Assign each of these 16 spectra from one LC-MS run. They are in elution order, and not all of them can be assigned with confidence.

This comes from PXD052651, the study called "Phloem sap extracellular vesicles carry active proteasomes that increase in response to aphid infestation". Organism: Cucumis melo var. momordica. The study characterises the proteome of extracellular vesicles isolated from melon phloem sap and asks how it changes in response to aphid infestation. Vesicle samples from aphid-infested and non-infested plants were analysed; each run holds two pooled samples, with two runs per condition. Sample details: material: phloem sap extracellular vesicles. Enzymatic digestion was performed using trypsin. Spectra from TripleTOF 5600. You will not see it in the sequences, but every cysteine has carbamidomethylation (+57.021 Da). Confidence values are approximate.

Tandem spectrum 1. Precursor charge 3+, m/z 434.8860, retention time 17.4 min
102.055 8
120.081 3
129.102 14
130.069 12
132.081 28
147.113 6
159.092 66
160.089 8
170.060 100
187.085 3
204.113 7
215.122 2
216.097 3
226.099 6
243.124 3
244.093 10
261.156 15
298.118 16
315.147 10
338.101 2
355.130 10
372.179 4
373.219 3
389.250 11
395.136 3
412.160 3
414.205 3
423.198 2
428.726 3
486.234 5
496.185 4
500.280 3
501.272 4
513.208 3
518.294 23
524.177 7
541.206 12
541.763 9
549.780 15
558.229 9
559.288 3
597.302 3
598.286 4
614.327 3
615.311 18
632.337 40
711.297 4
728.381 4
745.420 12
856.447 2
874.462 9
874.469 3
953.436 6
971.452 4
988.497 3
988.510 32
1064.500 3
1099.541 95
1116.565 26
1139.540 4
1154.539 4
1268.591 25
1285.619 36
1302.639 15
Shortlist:
  WQNELNEKNK, probability 99%
Modified residues: none
Elemental formula: C56H87N17O19
Explained intensity: 60%
Peak labels: 147.113 -> y1+; 261.156 -> y2+; 389.250 -> y3+; 518.294 -> y4+; 632.337 -> y5+; 745.420 -> y6+; 373.219 -> y6++; 874.462 -> y7+; 988.510 -> y8+; 1116.565 -> y9+; 315.147 -> b2+; 558.229 -> b4+; 129.102 -> y1-H2O+; 500.280 -> y4-H2O+; 501.272 -> y4-NH3+; 614.327 -> y5-H2O+; 615.311 -> y5-NH3+; 856.447 -> y7-H2O+; 428.726 -> y7-H2O++; 1099.541 -> y9-NH3+; 549.780 -> y9-H2O++; 298.118 -> b2-NH3+; 412.160 -> b3-NH3+; 541.206 -> b4-NH3+; 1302.639 -> precursor+; 216.097 -> int. NE-CO; 244.093 -> int. NE; 486.234 -> int. NEKN; 102.055 -> imm. E; 159.092 -> imm. W

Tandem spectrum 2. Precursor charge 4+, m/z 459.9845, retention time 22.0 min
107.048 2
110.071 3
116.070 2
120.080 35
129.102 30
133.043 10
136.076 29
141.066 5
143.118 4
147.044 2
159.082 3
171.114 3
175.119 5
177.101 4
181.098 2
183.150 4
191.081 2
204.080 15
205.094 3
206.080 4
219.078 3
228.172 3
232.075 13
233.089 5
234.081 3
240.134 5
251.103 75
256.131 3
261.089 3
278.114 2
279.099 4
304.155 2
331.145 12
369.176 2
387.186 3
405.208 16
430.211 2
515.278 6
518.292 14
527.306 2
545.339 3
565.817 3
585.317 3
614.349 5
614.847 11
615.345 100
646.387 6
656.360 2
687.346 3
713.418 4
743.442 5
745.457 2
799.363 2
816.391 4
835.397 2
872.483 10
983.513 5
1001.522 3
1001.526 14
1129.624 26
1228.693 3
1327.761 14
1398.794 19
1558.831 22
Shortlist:
  DYCAVVKEEKPLTER, probability 99%
Modified residues: only the fixed ones
Elemental formula: C79H129N21O27S
Explained intensity: 71%
Peak labels: 175.119 -> y1+; 405.208 -> y3+; 518.292 -> y4+; 615.345 -> y5+; 743.442 -> y6+; 872.483 -> y7+; 1001.526 -> y8+; 1129.624 -> y9+; 1228.693 -> y10+; 614.847 -> y10++; 1327.761 -> y11+; 1398.794 -> y12+; 1558.831 -> y13+; 279.099 -> b2+; 983.513 -> y8-H2O+; 261.089 -> b2-H2O+; 251.103 -> a2+; 143.118 -> int. AV-CO; 171.114 -> int. AV; 204.080 -> int. CA-CO; 228.172 -> int. VK; 232.075 -> int. CA; 331.145 -> int. CAV; 369.176 -> int. KEE-H2O; 387.186 -> int. KEE; 430.211 -> int. CAVV; 133.043 -> imm. C(cam); 136.076 -> imm. Y

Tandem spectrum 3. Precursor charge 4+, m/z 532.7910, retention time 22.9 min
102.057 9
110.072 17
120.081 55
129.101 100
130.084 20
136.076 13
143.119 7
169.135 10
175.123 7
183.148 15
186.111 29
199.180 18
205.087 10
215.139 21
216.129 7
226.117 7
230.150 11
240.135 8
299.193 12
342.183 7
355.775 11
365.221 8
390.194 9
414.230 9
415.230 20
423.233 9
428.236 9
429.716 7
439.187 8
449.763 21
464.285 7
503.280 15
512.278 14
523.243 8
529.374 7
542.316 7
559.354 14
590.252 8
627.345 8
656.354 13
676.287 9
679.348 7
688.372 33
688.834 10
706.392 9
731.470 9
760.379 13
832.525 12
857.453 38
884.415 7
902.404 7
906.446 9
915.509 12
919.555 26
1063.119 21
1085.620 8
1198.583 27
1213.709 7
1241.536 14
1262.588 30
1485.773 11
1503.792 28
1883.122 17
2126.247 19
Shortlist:
  TKGQPIEGFNHSTTTLLKR, probability 90%
Modified residues: none
Elemental formula: C93H154N28O29
Explained intensity: 25%
Peak labels: 529.374 -> y4+; 731.470 -> y6+; 832.525 -> y7+; 919.555 -> y8+; 1503.792 -> y13+; 857.453 -> y15++; 230.150 -> b2+; 415.230 -> b4+; 512.278 -> b5+; 1485.773 -> y13-H2O+; 110.072 -> imm. H; 120.081 -> imm. F

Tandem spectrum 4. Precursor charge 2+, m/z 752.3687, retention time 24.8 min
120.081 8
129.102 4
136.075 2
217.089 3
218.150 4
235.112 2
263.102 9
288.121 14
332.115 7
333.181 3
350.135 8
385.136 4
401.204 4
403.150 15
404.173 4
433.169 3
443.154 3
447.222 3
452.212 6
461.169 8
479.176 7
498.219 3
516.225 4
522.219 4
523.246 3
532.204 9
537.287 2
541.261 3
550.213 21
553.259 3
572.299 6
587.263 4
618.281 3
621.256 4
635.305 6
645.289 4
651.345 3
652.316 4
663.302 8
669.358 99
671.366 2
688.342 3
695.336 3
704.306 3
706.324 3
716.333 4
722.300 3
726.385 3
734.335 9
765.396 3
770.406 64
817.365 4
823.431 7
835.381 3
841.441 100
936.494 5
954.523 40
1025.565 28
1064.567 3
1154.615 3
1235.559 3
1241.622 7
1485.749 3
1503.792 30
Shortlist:
  FDSEAIATPPAADAK, probability 99%
Modified residues: none
Elemental formula: C66H102N16O24
Explained intensity: 78%
Peak labels: 218.150 -> y2+; 333.181 -> y3+; 572.299 -> y6+; 669.358 -> y7+; 770.406 -> y8+; 841.441 -> y9+; 954.523 -> y10+; 1025.565 -> y11+; 1154.615 -> y12+; 1241.622 -> y13+; 263.102 -> b2+; 350.135 -> b3+; 479.176 -> b4+; 550.213 -> b5+; 663.302 -> b6+; 734.335 -> b7+; 835.381 -> b8+; 129.102 -> y1-H2O+; 651.345 -> y7-H2O+; 823.431 -> y9-H2O+; 461.169 -> b4-H2O+; 532.204 -> b5-H2O+; 645.289 -> b6-H2O+; 716.333 -> b7-H2O+; 817.365 -> b8-H2O+; 235.112 -> a2+; 522.219 -> a5+; 635.305 -> a6+; 288.121 -> int. SEA; 401.204 -> int. SEAI; 452.212 -> int. PPAAD; 120.081 -> imm. F

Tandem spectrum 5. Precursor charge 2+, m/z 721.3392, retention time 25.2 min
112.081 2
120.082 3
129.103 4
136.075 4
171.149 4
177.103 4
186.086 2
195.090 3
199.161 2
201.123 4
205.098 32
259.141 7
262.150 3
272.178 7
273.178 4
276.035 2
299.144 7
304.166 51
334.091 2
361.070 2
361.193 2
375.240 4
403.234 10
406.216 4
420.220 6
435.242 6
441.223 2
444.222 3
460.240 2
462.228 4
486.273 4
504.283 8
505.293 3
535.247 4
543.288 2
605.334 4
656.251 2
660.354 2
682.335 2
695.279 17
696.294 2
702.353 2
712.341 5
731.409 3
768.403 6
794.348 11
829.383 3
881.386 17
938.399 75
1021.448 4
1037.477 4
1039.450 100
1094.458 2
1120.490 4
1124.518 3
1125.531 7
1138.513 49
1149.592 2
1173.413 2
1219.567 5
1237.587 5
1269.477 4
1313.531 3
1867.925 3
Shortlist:
  GFVVTGSVCDASSR, probability 99%
Modified residues: only the fixed ones
Elemental formula: C59H96N18O22S
Explained intensity: 75%
Peak labels: 262.150 -> y2+; 420.220 -> y4+; 535.247 -> y5+; 695.279 -> y6+; 794.348 -> y7+; 881.386 -> y8+; 938.399 -> y9+; 1039.450 -> y10+; 1138.513 -> y11+; 1237.587 -> y12+; 205.098 -> b2+; 304.166 -> b3+; 403.234 -> b4+; 504.283 -> b5+; 1021.448 -> y10-H2O+; 1219.567 -> y12-H2O+; 486.273 -> b5-H2O+; 543.288 -> b6-H2O+; 177.103 -> a2+; 375.240 -> a4+; 712.341 -> precursor-H2O++; 201.123 -> int. VT; 120.082 -> imm. F

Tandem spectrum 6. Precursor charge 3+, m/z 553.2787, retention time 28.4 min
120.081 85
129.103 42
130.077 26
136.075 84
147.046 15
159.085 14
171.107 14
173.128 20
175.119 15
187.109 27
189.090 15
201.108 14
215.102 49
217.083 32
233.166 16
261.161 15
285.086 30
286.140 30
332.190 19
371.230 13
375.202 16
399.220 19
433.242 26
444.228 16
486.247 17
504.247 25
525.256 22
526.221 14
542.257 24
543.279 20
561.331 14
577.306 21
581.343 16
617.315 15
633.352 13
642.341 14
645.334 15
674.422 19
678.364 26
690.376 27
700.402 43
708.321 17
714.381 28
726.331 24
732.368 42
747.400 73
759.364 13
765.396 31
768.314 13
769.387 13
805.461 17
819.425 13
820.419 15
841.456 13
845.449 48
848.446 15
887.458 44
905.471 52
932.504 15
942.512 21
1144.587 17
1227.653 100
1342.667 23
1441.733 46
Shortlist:
  TDVDPTSHMLTIATR, probability 99%
Modified residues: none
Elemental formula: C69H116N20O25S
Explained intensity: 18%
Peak labels: 175.119 -> y1+; 561.331 -> y5+; 674.422 -> y6+; 805.461 -> y7+; 942.512 -> y8+; 1227.653 -> y11+; 1342.667 -> y12+; 1441.733 -> y13+; 217.083 -> b2+; 189.090 -> a2+

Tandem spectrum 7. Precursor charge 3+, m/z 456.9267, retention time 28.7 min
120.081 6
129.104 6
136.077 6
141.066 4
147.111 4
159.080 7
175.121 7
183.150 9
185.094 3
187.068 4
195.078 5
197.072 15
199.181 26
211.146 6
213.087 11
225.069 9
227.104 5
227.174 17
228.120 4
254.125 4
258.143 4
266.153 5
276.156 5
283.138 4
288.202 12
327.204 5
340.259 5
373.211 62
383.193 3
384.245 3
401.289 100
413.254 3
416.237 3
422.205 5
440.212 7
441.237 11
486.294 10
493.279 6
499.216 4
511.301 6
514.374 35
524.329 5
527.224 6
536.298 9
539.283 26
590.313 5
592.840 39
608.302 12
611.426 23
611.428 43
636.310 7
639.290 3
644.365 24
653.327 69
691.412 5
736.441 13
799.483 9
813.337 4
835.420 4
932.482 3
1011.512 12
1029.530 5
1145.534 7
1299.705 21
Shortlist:
  LILPSSNGTIPEK, probability 99%
Modified residues: none
Elemental formula: C61H105N15O20
Explained intensity: 24%
Peak labels: 147.111 -> y1+; 276.156 -> y2+; 373.211 -> y3+; 486.294 -> y4+; 644.365 -> y6+; 932.482 -> y9+; 1029.530 -> y10+; 227.174 -> b2+; 340.259 -> b3+; 129.104 -> y1-H2O+; 258.143 -> y2-H2O+; 1011.512 -> y10-H2O+; 199.181 -> a2+; 441.237 -> int. TIPE

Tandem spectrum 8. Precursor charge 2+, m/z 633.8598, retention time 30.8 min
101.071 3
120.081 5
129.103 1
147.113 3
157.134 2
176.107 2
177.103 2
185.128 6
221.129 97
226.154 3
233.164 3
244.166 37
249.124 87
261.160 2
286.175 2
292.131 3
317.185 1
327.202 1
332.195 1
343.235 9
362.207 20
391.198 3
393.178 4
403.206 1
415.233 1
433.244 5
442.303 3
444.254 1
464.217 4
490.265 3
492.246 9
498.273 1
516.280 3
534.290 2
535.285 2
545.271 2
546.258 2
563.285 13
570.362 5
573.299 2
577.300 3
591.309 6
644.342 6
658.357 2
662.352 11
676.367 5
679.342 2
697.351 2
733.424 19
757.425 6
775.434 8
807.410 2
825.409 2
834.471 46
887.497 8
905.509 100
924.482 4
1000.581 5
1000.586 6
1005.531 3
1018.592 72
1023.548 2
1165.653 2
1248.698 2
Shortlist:
  TFIGTYQVIPK, probability 80%
  TFIGTYQIVPK, probability 20%
The order of two neighbouring residues is in doubt.
Peak labels, assuming the first: 147.113 -> y1+; 244.166 -> y2+; 905.509 -> y8+; 1018.592 -> y9+; 1165.653 -> y10+; 249.124 -> b2+; 362.207 -> b3+; 1023.548 -> b9+; 129.103 -> y1-H2O+; 226.154 -> y2-H2O+; 887.497 -> y8-H2O+; 444.254 -> y8-H2O++; 1000.581 -> y9-H2O+; 1005.531 -> b9-H2O+; 221.129 -> a2+; 233.164 -> int. FI-CO; 261.160 -> int. FI; 292.131 -> int. YQ; 391.198 -> int. YQV; 393.178 -> int. TYQ; 492.246 -> int. TYQV; 101.071 -> imm. Q; 120.081 -> imm. F

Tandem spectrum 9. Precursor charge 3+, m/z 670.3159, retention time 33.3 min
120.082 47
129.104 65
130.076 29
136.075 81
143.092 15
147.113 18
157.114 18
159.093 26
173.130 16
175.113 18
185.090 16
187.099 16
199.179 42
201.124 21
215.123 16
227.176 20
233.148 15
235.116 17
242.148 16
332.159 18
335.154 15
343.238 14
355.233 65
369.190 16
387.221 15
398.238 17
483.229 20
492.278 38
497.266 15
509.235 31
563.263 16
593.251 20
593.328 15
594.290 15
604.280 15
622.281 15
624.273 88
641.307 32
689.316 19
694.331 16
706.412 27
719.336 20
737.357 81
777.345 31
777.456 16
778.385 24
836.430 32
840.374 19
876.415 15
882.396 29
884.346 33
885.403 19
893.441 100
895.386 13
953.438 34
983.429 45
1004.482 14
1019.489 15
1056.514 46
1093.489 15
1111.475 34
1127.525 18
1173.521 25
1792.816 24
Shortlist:
  FSVGSGSPYAYGVLDNGYR, probability 90%
Modified residues: none
Elemental formula: C91H129N23O29
Explained intensity: 39%
Peak labels: 624.273 -> y5+; 737.357 -> y6+; 369.190 -> y6++; 836.430 -> y7+; 893.441 -> y8+; 1056.514 -> y9+; 694.331 -> y12++; 622.281 -> b7+; 719.336 -> b8+; 882.396 -> b9+; 953.438 -> b10+; 1173.521 -> b12+; 876.415 -> y8-NH3+; 604.280 -> b7-H2O+; 594.290 -> a7+; 332.159 -> int. PYA; 120.082 -> imm. F; 136.075 -> imm. Y

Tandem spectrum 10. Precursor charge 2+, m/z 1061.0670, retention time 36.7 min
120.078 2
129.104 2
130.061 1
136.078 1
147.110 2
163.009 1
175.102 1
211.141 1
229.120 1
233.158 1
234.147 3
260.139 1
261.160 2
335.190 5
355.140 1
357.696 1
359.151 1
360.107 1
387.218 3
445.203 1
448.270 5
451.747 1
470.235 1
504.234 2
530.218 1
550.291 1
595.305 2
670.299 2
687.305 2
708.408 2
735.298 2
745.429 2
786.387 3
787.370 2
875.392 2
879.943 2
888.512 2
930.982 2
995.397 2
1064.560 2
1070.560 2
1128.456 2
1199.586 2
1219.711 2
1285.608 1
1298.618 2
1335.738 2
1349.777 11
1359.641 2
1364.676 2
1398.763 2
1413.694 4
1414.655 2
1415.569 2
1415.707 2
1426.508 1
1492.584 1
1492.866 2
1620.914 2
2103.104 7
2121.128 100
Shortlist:
  [-17.0265]-QLFEEGVVKREDLFITSK, probability 90%
Modified residues: cyclisation to pyroglutamate on the N-terminus
Elemental formula: C97H153N23O30
Explained intensity: 11%
Peak labels: 234.147 -> y2+; 335.190 -> y3+; 448.270 -> y4+; 1335.738 -> y11+; 1620.914 -> y14+; 687.305 -> b6+; 1413.694 -> b12+; 120.078 -> imm. F

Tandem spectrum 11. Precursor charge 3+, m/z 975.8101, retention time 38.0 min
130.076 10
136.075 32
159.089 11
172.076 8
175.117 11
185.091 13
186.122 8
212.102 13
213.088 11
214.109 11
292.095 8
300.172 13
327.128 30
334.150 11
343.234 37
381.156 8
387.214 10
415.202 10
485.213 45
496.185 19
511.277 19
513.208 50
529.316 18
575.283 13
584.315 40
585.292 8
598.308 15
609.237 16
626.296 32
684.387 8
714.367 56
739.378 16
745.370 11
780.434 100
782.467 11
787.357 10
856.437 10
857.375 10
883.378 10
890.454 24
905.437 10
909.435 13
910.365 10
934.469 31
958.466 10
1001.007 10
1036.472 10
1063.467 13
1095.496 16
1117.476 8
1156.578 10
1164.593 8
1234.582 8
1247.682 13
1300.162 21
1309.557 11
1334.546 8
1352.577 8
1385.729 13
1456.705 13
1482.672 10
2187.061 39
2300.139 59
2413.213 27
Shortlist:
  DPNWILADSNDQTAHDKNTLFWPVK, probability 90%
Modified residues: none
Elemental formula: C132H193N35O41
Explained intensity: 39%
Peak labels: 343.234 -> y3+; 529.316 -> y4+; 1247.682 -> y10+; 1001.007 -> y17++; 2187.061 -> y19+; 2300.139 -> y20+; 2413.213 -> y21+; 1300.162 -> y22++; 213.088 -> b2+; 327.128 -> b3+; 513.208 -> b4+; 626.296 -> b5+; 739.378 -> b6+; 496.185 -> b4-NH3+; 1352.577 -> b12-NH3+; 185.091 -> a2+; 485.213 -> a4+; 159.089 -> imm. W

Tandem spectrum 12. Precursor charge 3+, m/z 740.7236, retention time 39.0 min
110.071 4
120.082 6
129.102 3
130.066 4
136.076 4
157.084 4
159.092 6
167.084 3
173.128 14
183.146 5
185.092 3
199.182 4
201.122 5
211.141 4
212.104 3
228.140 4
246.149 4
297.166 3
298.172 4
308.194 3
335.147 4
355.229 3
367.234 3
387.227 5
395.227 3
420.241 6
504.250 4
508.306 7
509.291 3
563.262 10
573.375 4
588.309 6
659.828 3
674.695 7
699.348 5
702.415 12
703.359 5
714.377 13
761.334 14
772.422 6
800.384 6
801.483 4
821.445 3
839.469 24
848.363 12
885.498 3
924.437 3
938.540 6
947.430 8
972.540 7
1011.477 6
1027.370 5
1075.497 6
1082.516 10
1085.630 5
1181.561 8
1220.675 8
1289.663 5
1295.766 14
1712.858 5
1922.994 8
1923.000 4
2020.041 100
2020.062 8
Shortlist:
  SLPPLFEDTPNAVHELTIAR, probability 90%
Modified residues: none
Elemental formula: C100H158N26O31
Explained intensity: 46%
Peak labels: 573.375 -> y5+; 702.415 -> y6+; 839.469 -> y7+; 420.241 -> y7++; 938.540 -> y8+; 1220.675 -> y11+; 1712.858 -> y15+; 1923.000 -> y17+; 2020.041 -> y18+; 201.122 -> b2+; 298.172 -> b3+; 395.227 -> b4+; 508.306 -> b5+; 173.128 -> a2+; 367.234 -> a4+; 212.104 -> int. PN; 308.194 -> int. LPP; 110.071 -> imm. H; 120.082 -> imm. F

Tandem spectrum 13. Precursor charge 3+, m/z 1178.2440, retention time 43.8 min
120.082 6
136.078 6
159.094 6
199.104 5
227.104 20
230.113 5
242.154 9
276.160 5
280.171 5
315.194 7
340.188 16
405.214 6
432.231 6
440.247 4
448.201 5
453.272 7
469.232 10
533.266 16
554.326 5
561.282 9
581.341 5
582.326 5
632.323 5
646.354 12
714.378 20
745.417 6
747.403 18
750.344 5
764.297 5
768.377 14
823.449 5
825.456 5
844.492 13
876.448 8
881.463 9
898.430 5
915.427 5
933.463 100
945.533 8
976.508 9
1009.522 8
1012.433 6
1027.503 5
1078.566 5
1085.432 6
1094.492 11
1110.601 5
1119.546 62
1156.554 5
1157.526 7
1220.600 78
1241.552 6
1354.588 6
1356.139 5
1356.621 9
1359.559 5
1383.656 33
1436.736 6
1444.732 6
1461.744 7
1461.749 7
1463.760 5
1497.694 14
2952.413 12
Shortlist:
  AGIPEILEGEIKTTYSFEGNYTWGETIQETR, probability 90%
Modified residues: none
Elemental formula: C158H238N38O54
Explained intensity: 60%
Peak labels: 405.214 -> y3+; 533.266 -> y4+; 646.354 -> y5+; 747.403 -> y6+; 876.448 -> y7+; 933.463 -> y8+; 1119.546 -> y9+; 1220.600 -> y10+; 1383.656 -> y11+; 1497.694 -> y12+; 2952.413 -> y25+; 242.154 -> b3+; 823.449 -> b8+; 1009.522 -> b10+; 227.104 -> int. PE; 340.188 -> int. IPE; 453.272 -> int. IPEI; 120.082 -> imm. F; 136.078 -> imm. Y; 159.094 -> imm. W

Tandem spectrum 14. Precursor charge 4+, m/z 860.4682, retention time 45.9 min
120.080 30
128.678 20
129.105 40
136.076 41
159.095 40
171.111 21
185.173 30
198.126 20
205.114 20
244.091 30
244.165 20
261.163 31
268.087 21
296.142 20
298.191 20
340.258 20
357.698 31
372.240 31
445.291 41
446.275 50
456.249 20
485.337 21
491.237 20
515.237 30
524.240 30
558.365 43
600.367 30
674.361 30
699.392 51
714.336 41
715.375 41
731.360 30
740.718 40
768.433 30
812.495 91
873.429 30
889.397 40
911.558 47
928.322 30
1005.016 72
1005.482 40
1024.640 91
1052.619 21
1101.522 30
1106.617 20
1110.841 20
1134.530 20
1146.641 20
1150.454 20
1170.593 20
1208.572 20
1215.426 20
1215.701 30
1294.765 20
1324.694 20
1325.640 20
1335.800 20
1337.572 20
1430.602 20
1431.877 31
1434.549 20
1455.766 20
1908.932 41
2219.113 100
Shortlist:
  LRENDLDIHQLFHNYVPNPVLVIIDVQPK, probability 90%
Modified residues: none
Elemental formula: C158H248N42O44
Explained intensity: 32%
Peak labels: 244.165 -> y2+; 699.392 -> y6+; 812.495 -> y7+; 911.558 -> y8+; 1024.640 -> y9+; 1431.877 -> y13+; 674.361 -> b11++; 873.429 -> b14++; 1908.932 -> b15+; 2219.113 -> b18+; 1101.522 -> b18-NH3++; 456.249 -> int. IDVQ; 120.080 -> imm. F; 136.076 -> imm. Y

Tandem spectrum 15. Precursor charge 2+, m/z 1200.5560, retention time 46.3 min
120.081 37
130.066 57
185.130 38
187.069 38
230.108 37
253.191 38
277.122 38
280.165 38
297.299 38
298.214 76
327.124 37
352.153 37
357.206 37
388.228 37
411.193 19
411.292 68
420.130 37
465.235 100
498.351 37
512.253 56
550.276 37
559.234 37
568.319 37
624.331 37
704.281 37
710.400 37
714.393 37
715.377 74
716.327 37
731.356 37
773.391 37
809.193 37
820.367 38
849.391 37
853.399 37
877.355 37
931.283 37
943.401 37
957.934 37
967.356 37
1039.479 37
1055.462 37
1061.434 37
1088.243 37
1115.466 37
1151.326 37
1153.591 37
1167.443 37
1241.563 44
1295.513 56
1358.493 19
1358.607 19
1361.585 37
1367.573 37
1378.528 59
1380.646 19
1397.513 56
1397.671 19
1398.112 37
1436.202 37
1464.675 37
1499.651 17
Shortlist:
  LALLPDGGPTGCYFDQTELGEF, probability 60%
  another sequence or form, probability 40%
Peak labels: 352.153 -> y3+; 465.235 -> y4+; 185.130 -> b2+; 298.214 -> b3+; 411.292 -> b4+; 277.122 -> y2-H2O+; 120.081 -> imm. F

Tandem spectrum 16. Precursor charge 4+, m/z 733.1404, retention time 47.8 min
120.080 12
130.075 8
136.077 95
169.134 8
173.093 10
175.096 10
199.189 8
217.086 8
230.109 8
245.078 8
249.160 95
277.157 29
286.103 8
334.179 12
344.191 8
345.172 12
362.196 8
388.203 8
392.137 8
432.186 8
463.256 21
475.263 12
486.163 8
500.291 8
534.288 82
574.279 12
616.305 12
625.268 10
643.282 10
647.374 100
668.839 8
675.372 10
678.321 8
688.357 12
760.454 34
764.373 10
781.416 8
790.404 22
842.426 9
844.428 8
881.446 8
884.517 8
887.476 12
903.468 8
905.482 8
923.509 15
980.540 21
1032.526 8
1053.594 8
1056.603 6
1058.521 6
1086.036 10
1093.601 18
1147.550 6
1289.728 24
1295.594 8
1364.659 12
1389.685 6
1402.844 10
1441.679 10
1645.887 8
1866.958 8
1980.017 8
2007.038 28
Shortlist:
  YLGGESFSLADLHHLPVLGYLLATQSK, probability 90%
Modified residues: none
Elemental formula: C136H209N33O39
Explained intensity: 59%
Peak labels: 463.256 -> y4+; 534.288 -> y5+; 647.374 -> y6+; 760.454 -> y7+; 923.509 -> y8+; 980.540 -> y9+; 1289.728 -> y12+; 1402.844 -> y13+; 277.157 -> b2+; 334.179 -> b3+; 764.373 -> b14++; 2007.038 -> b19+; 344.191 -> y3-H2O+; 345.172 -> y3-NH3+; 173.093 -> y3-NH3++; 249.160 -> a2+; 120.080 -> imm. F; 136.077 -> imm. Y